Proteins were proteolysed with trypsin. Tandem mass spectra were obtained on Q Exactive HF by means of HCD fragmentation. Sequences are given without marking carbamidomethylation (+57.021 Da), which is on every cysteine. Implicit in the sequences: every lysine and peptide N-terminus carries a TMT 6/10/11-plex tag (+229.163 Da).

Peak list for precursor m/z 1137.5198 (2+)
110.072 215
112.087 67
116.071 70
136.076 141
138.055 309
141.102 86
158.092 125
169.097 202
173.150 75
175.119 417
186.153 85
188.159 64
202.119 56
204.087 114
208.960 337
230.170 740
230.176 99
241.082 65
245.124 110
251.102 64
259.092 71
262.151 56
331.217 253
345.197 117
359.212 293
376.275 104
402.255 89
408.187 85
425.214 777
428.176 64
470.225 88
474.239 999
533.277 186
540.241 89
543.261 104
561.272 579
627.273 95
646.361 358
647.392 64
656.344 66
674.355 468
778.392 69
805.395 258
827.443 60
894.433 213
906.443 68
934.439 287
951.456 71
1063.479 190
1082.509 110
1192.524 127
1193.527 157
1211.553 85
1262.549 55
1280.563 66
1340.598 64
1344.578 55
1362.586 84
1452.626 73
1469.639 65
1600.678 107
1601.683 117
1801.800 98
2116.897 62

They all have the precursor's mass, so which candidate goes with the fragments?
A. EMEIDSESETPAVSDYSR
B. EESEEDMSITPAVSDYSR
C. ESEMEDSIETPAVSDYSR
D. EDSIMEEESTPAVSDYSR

Option D: EDSIMEEESTPAVSDYSR. Number of matched b and y ions: 11 for A, 7 for B, 7 for C and 19 for D.

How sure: very high
Interpreted peaks: 112.087 [immonium R-NH3], 136.076 [immonium Y], 141.102 [int PA-CO], 158.092 [y1-NH3], 169.097 [int PA], 175.119 [y1], 230.170 [whole tag], 241.082 [int EE-H2O], 245.124 [y2-NH3], 251.102 [int YS], 259.092 [int EE], 262.151 [y2], 331.217 [a1], 359.212 [b1], 408.187 [y3-NH3], 425.214 [y3], 470.225 [int PAVSD], 474.239 [b2], 533.277 [a3], 540.241 [y4], 543.261 [b3-H2O], 561.272 [b3], 627.273 [y5], 646.361 [a4], 656.344 [b4-H2O], 674.355 [b4], 805.395 [b5], 894.433 [y8], 906.443 [a6], 934.439 [b6], 1063.479 [b7], 1082.509 [y10], 1192.524 [b8], 1193.527 [b8 M+1], 1211.553 [y11], 1340.598 [y12], 1362.586 [b10-H2O], 1469.639 [y13], 1600.678 [y14], 1601.683 [y14 M+1]